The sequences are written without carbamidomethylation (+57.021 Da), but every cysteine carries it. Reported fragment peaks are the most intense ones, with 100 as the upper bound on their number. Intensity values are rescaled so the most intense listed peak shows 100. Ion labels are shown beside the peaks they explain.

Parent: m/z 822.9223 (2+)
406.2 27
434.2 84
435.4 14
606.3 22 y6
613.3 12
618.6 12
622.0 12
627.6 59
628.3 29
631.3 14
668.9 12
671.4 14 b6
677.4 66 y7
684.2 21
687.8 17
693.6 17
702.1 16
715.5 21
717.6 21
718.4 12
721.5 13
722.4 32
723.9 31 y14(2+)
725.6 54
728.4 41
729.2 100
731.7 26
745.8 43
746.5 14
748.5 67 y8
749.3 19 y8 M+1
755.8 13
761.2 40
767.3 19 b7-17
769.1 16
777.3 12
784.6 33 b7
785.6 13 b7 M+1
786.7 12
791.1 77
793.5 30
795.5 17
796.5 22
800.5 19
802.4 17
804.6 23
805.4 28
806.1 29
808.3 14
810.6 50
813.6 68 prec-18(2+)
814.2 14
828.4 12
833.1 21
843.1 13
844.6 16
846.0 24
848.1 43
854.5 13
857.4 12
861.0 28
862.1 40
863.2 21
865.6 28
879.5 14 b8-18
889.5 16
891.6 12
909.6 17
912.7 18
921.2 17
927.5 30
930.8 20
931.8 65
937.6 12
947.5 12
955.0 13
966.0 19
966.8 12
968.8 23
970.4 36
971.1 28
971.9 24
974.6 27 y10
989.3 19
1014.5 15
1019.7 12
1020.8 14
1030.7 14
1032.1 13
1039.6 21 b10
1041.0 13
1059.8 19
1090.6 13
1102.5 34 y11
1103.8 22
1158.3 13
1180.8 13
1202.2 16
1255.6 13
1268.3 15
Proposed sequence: TPSQEQLLAAAM[+15.9949]AAAR
Probability correct: 90%
Formula: C68H117N21O24S
Calculated monoisotopic mass: 1643.8301 Da
Error: -0.0 ppm
Matched intensity: 18%
Bonds covered: 7 of 15
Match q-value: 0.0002
Species: Equus caballus
Precursor neutral mass: 1643.830 Da

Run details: Sample organism: Equus caballus. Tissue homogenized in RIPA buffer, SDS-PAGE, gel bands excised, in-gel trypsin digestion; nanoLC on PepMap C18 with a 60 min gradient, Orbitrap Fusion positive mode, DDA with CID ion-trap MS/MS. Proteins were digested with trypsin. Mass spectrometer used: Orbitrap Fusion. Fragments were measured at unit resolution, so match them within 0.5 m/z.